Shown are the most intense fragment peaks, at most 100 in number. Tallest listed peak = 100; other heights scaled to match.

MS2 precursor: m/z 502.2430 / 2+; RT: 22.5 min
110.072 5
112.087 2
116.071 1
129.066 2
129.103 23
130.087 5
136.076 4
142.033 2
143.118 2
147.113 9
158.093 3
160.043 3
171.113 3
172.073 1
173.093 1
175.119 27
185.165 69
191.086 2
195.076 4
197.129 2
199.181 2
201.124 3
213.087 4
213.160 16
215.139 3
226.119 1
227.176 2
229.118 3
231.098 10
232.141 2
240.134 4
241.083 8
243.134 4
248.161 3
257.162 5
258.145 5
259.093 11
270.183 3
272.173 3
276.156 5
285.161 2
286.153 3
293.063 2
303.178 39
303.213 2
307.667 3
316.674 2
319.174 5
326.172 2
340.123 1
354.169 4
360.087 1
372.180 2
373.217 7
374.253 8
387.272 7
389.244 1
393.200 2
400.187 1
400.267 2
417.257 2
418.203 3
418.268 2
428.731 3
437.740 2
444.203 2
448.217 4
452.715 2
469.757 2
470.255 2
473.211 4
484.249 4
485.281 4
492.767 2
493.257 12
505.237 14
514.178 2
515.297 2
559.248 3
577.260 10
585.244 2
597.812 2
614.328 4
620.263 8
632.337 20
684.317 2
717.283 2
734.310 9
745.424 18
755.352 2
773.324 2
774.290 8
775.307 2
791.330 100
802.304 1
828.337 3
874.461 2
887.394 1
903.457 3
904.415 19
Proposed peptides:
1. VLGNDSDQR | confident
Modifications: none; Precursor error: -1.6 ppm; Intensity explained: 50%; Bonds covered: 8 of 8; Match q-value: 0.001; Protein match: Alanine--tRNA ligase, cytoplasmic (P21894); Protein positions: 618-626; Species: Bombyx mori; Neutral mass: 1002.471 Da
What each peak is: [(791.330, "y7"), (185.165, "a2"), (303.178, "y2"), (175.119, "y1"), (904.415, "y8"), (213.160, "b2"), (505.237, "y4"), (734.310, "y6"), (620.263, "y5"), (158.093, "y1-NH3"), (171.113, "int LG"), (286.153, "y2-NH3"), (418.203, "y3"), (270.183, "b3"), (717.283, "y6-NH3"), (112.087, "immonium R-NH3"), (143.118, "int LG-CO"), (773.324, "y7-H2O"), (452.715, "y8²⁺"), (887.394, "y8-NH3"), (172.073, "int GN"), (400.187, "int LGND")]

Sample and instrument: Organism(s): Bombyx mori. Experimental condition: material: whole animal; time: pupa, day 3 post-pupation; stage: pupa. enzyme=trypsin. Peptides were fragmented with HCD and the spectra were recorded on Orbitrap Exploris 480.